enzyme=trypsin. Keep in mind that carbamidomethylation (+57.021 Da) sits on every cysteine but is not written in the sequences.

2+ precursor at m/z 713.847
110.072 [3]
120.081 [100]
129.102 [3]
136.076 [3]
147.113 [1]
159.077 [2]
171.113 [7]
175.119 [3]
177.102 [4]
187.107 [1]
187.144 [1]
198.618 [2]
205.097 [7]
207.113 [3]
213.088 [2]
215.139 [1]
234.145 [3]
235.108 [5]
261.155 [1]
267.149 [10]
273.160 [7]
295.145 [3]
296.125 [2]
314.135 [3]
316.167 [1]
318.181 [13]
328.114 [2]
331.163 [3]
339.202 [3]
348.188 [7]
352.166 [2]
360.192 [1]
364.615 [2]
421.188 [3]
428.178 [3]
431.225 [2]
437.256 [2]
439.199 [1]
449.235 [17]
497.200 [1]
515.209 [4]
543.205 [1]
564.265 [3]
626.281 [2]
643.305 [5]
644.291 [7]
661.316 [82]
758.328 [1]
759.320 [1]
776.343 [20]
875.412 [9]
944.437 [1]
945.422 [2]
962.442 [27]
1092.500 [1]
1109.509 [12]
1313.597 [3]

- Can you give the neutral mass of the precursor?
  From (m/z − 1.00728) × 2 we get 1425.679 Da.

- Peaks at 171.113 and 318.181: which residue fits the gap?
  Difference 147.068, in line with phenylalanine (F) (residue mass 147.068).

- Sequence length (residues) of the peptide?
  13 residues in total.

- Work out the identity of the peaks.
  [(147.113, "y1"), (234.145, "y2"), (348.188, "y3"), (449.235, "y4"), (564.265, "y5"), (661.316, "y6"), (331.163, "y6^2"), (776.343, "y7"), (875.412, "y8"), (962.442, "y9"), (1109.509, "y10"), (1313.597, "y12"), (171.113, "b2"), (318.181, "b3"), (129.102, "y1-18"), (431.225, "y4-18"), (643.305, "y6-18"), (644.291, "y6-17"), (758.328, "y7-18"), (759.320, "y7-17"), (944.437, "y9-18"), (945.422, "y9-17"), (177.102, "int GF-28"), (187.107, "int SV"), (205.097, "int GF"), (207.113, "int FS-28"), (213.088, "int DP"), (235.108, "int FS"), (267.149, "int FF-28"), (295.145, "int FF"), (296.125, "int PDT-18"), (314.135, "int PDT"), (328.114, "int DPD"), (352.166, "int GFF"), (428.178, "int PDTN"), (439.199, "int GFFS"), (515.209, "int PDTNS"), (120.081, "imm(F)")]

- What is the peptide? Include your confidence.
  IGFFSVDPDTNSK [firm]